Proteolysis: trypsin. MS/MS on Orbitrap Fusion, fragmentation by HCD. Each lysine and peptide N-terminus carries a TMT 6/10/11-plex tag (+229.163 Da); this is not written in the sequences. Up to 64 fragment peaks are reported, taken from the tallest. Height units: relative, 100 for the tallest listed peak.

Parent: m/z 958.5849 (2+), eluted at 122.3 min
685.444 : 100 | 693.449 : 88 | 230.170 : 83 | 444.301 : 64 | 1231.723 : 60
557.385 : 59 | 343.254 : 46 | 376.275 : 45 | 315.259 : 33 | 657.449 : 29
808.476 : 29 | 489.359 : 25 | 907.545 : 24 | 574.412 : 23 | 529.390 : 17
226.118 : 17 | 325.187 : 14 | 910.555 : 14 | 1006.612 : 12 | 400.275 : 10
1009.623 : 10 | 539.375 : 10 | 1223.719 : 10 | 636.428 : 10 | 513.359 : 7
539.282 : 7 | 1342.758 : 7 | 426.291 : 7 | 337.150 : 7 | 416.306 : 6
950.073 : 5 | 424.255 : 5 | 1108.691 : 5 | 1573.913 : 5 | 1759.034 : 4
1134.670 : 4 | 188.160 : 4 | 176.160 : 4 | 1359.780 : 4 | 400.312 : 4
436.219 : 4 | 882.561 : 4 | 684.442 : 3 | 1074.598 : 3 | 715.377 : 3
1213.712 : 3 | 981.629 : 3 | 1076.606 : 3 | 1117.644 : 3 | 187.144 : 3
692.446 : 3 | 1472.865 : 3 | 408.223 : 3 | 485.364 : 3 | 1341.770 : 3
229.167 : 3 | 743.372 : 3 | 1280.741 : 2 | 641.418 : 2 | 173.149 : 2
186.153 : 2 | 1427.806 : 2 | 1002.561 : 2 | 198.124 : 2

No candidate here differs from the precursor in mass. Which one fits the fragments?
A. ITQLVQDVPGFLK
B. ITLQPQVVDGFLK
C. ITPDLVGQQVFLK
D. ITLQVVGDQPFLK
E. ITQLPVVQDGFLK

It's B: ITLQPQVVDGFLK.

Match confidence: 0.99
Fragment matches:
198.12: internal-QP-28
226.12: internal-QP
230.17: cleaved tag
315.26: a1
325.19: internal-PQV
343.25: b1
376.28: y1
416.31: a2
424.26: internal-PQVV
426.29: b2-18
444.30: b2
489.36: y2
529.39: a3
539.28: internal-PQVVD
539.38: b3-18
557.39: b3
636.43: y3
657.45: a4
685.44: b4
693.45: y4
808.48: y5
882.56: a6
907.55: y6
910.56: b6
950.07: p-17(2+)
981.63: a7
1006.61: y7
1009.62: b7
1108.69: b8
1117.64: y8-17
1134.67: y8
1213.71: y9-18
1223.72: b9
1231.72: y9
1280.74: b10
1341.77: y10-18
1342.76: y10-17
1359.78: y10
1427.81: b11
1472.87: y11
1573.91: y12